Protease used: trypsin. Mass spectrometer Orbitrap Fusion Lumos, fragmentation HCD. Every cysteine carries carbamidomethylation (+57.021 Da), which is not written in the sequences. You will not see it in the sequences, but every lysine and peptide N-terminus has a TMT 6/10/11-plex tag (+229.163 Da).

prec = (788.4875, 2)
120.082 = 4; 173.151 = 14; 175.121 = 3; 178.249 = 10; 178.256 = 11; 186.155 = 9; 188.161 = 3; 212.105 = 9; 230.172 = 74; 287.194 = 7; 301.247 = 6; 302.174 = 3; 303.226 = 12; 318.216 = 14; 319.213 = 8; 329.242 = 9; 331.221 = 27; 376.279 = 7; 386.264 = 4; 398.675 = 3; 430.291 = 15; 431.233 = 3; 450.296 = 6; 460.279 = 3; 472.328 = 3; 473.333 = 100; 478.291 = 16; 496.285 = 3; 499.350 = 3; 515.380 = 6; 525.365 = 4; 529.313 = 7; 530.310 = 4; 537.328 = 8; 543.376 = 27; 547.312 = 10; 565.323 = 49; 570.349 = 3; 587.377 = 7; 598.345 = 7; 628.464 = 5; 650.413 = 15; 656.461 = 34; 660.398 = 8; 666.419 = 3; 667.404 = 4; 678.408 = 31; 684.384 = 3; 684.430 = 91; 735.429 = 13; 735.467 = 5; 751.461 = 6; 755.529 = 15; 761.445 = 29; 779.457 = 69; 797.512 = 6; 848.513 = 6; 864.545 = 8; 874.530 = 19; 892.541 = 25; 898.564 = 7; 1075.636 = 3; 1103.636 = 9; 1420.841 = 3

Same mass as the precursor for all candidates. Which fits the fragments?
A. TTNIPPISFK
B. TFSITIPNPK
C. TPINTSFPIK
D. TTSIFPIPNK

Candidate B. Matched b and y ions per candidate: 2 for A, 13 for B, 2 for C and 5 for D.

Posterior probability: 0.99
Peak identities:
120.082,imm. F
212.105,internal-PN
230.172,cleaved tag
302.174,internal-SIT
303.226,a1+
331.221,b1+
376.279,y1+
450.296,a2+
460.279,b2-H2O+
473.333,y2+
478.291,b2+
537.328,a3+
547.312,b3-H2O+
565.323,b3+
570.349,y3-NH3+
587.377,y3+
650.413,a4+
660.398,b4-H2O+
666.419,y4-H2O+
667.404,y4-NH3+
678.408,b4+
684.430,y4+
751.461,a5+
761.445,b5-H2O+
779.457,b5+
797.512,y5+
864.545,a6+
874.530,b6-H2O+
892.541,b6+
898.564,y6+
1103.636,b8+